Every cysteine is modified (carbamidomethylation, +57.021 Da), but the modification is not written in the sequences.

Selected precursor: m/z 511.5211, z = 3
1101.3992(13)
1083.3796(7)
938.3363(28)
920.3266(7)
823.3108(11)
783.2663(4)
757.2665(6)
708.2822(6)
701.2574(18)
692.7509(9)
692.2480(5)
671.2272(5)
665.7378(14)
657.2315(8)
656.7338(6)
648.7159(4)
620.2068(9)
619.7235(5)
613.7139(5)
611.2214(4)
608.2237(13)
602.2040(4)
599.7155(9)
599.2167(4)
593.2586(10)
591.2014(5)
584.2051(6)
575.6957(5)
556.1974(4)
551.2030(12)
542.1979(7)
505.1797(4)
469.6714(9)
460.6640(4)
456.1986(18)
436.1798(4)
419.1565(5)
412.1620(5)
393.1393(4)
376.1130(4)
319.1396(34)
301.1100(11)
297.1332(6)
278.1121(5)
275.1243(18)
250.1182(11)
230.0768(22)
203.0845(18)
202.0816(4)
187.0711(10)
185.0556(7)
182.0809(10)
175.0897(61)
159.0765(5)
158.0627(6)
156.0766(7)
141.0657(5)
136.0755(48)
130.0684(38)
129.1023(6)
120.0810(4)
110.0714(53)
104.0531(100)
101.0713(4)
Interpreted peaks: y1 at 182.0809 | y2 at 319.1396 | y3 at 456.1986 | y4 at 593.2586 | y4²⁺ at 297.1332 | y5 at 708.2822 | y6 at 823.3108 | y6²⁺ at 412.1620 | y7 at 938.3363 | y7²⁺ at 469.6714 | y8 at 1101.3992 | y8²⁺ at 551.2030 | y9²⁺ at 608.2237 | y10²⁺ at 665.7378 | y11²⁺ at 701.2574 | b2 at 203.0845 | y7-H2O at 920.3266 | y7-H2O²⁺ at 460.6640 | y8-H2O at 1083.3796 | y8-H2O²⁺ at 542.1979 | y9-H2O²⁺ at 599.2167 | y9-NH3²⁺ at 599.7155 | y10-H2O²⁺ at 656.7338 | y10-NH3²⁺ at 657.2315 | a2 at 175.0897 | internal AD-CO at 159.0765 | internal AD at 187.0711 | internal DN-CO at 202.0816 | internal DN at 230.0768 | internal NY-CO at 250.1182 | internal HH at 275.1243 | internal NY at 278.1121 | internal DNY at 393.1393 | internal DDHH at 505.1797 | M immonium at 104.0531 | H immonium at 110.0714 | Y immonium at 136.0755
Proposed sequence: MADNYDDDHHHY
Reliability: almost certain, 99%
Other contenders: none
Theoretical neutral mass: 1531.5423 Da
Error: -0.5 ppm
Explained intensity: 77%
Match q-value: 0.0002
Protein: ERC protein 2 (ERC2, O15083)
Location: 912-923
Organism: Homo sapiens

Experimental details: Species of origin: Homo sapiens. Sample details: material: prefrontal cortex, sarkosyl-insoluble filament extract; clinical group: FTLD-TDP type C; extract: sarkosyl-insoluble, chymotrypsin digest; fraction: 1. The proteins had been digested by chymotrypsin. For these measurements the instrument was Q Exactive Plus and fragmentation was done by HCD.